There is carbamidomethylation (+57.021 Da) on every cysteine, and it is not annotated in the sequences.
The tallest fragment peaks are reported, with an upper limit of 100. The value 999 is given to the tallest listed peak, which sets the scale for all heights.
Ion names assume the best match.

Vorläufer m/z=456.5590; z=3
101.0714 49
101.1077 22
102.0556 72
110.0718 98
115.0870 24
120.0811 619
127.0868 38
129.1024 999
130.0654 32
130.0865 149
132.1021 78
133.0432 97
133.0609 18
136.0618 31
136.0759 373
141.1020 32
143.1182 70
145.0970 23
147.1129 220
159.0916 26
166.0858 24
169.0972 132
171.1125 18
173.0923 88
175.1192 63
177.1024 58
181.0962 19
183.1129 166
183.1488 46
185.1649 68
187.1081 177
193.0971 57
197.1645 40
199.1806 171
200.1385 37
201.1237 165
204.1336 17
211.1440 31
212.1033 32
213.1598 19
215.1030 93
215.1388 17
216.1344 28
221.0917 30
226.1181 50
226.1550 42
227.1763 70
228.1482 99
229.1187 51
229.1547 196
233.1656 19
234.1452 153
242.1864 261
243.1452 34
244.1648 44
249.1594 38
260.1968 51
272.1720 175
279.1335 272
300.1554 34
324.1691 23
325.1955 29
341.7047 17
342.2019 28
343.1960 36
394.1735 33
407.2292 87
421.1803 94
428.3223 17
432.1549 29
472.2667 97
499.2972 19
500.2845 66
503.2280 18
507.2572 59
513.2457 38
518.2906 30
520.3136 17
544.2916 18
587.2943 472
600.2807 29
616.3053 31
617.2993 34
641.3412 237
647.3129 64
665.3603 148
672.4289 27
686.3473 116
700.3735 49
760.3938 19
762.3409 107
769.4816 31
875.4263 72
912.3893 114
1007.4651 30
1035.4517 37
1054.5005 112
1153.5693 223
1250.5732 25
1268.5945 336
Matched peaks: imm K 101.11, imm E 102.06, imm F 120.08, y1-H2O 129.10, y1-NH3 130.09, imm C(cam) 133.04, y1 147.11, a2 187.11, b2 215.10, y2-H2O 216.13, y2 234.15, y3 394.17, y4 507.26, y8 1054.50, y9 1153.57, y10 1268.59
Top hit: VDVFREDLCSK
P(correct): 0.99
Modified residues: only the fixed ones | Error: +0.1 ppm | Explained intensity: 36% | Bond coverage: 7 of 10 | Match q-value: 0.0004 | Protein: Proteasome activator complex subunit 1 (Psme1, P97371) | Organism: Mus musculus | Precursor neutral mass: 1366.655 Da

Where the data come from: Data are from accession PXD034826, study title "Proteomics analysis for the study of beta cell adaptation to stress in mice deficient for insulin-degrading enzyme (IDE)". The analysed material came from Mus musculus. Islets (~100 per mouse) lysed in RIPA, ethanol-precipitated, reduced/alkylated (TCEP/CAA), trypsin digested; nanoLC on 50 cm C18 column, 180 min gradient, Q Exactive Plus, top-10 data-dependent HCD, triplicate injections. The protease here was trypsin. Peaks come from MaxQuant's processed lists, in which most multiply charged fragments are given as 1+.